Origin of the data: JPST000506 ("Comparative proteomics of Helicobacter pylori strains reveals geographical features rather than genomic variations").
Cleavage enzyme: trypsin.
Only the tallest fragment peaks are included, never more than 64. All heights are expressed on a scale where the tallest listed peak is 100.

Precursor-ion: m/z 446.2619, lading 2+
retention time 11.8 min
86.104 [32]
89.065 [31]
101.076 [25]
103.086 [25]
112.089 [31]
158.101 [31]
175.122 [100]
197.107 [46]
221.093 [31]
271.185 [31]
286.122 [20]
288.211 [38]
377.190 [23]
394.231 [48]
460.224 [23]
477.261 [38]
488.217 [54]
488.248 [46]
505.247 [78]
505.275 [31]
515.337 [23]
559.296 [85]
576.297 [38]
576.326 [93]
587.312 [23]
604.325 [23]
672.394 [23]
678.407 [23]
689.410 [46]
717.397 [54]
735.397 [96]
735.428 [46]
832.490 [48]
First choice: RGYQVLR, 0.95
Modifications: none | Formula: C39H66N14O10 | Precursor error: +0.7 ppm | Share of listed intensity explained: 51% | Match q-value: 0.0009 | Measured neutral mass: 890.509 Da
Peaks accounted for:
175.122 y1
288.211 y2
515.337 y4
678.407 y5
735.428 y6
377.190 b3
505.247 b4
604.325 b5
717.397 b6
197.107 b2-NH3
488.217 b4-NH3
477.261 a4
576.326 a5
689.410 a6
112.089 imm. R-NH3